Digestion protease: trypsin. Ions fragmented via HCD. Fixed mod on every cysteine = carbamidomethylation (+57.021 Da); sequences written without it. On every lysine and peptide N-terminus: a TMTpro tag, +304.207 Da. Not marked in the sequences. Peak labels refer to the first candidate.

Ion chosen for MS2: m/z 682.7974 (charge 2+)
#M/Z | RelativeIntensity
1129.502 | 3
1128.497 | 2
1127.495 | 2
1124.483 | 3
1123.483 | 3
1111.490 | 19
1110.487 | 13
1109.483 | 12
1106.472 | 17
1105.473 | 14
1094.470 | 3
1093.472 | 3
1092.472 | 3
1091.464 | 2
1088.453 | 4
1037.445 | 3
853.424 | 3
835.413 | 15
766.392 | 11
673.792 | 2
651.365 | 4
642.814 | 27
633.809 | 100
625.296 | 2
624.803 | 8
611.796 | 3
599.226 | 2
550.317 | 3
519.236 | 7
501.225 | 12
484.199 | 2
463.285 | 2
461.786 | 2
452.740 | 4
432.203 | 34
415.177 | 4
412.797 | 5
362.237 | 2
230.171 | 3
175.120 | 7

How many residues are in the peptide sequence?
Length: 9 residues.

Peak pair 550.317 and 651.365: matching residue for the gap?
Spacing 101.048 -> threonine (T), residue mass 101.048.

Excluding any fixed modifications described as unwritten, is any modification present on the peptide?
Yes, the peptide has phosphorylation on S6.

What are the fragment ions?
y1 at 175.120 | b1 at 362.237 | y3-NH3 at 415.177 | y3 at 432.203 | b2 at 463.285 | y4-H3PO4 at 501.225 | b3 at 550.317 | p-H3PO4^2 at 633.809 | b4 at 651.365 | p-H2O^2 at 673.792 | b5 at 766.392 | b6-H3PO4 at 835.413

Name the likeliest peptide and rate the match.
1. GTSTDS[Phospho]PCR 99%

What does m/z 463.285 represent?
The ion at m/z 463.285 is b2, corresponding to the first 2 residues (GT), charge 1+.

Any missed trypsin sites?
No missed sites.